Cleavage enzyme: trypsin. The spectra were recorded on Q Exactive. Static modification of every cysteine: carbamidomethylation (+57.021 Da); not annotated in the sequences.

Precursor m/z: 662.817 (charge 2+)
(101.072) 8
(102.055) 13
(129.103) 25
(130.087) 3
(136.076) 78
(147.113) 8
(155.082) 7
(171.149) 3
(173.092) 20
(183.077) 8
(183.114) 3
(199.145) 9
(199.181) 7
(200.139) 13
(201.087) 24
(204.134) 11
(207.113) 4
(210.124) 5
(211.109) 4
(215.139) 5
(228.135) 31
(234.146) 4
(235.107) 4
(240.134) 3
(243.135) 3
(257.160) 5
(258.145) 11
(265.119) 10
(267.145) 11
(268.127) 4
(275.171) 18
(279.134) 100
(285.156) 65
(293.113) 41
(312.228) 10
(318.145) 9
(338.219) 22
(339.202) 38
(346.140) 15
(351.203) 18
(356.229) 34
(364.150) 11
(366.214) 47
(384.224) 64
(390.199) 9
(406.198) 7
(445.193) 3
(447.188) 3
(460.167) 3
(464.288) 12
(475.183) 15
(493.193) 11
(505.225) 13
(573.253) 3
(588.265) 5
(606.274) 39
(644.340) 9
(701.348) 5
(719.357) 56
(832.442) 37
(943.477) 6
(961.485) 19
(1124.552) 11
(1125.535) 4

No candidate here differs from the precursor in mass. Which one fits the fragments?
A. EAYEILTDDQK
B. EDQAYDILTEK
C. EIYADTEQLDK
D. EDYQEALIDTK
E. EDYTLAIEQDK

A (EAYEILTDDQK). Matched b and y ions stand at 12 for A, 1 for B, 3 for C, 1 for D and 2 for E.

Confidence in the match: 0.99
Ion assignments:
Imm-Q	101.072
a1	102.055
y1-H2O	129.103
y1-NH3	130.087
Imm-Y	136.076
y1	147.113
a2	173.092
b2-H2O	183.077
b2	201.087
y2-H2O	257.160
y2-NH3	258.145
y2	275.171
b3-H2O	346.140
b3	364.150
y3	390.199
internal YEI	406.198
internal LTDD	445.193
internal TDDQ	460.167
b4-H2O	475.183
b4	493.193
y4	505.225
b5-H2O	588.265
b5	606.274
b6-H2O	701.348
b6	719.357
y7	832.442
y8-H2O	943.477
y8	961.485
y9	1124.552